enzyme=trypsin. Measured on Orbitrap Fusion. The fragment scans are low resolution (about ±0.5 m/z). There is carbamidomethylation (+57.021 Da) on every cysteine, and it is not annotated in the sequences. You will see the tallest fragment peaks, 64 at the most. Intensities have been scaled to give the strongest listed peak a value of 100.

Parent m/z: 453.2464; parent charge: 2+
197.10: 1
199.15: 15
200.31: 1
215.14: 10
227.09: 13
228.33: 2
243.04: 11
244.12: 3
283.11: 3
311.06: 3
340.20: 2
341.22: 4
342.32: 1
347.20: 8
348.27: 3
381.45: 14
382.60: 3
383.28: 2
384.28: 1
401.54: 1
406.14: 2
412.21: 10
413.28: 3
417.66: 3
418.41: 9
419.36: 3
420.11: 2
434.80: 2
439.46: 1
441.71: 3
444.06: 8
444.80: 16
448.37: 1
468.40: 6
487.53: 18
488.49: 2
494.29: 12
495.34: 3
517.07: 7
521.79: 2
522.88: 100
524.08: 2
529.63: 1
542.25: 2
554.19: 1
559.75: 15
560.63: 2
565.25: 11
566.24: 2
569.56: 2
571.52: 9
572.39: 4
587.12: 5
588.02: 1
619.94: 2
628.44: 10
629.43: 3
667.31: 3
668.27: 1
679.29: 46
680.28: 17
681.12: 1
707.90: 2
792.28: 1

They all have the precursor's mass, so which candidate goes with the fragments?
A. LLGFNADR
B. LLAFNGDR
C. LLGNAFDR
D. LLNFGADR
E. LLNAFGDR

E - LLNAFGDR. The b and y ion matches total 4 for A, 7 for B, 4 for C, 9 for D and 11 for E.

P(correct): 99%
What each peak is:
ion	m/z
y3	347.20
y4	494.29
y5	565.25
y5++	283.11
y6	679.29
b2	227.09
b3	341.22
b4	412.21
a2	199.15
b4 iso1	413.28
y4 iso1	495.34
y5 iso1	566.24
y6 iso1	680.28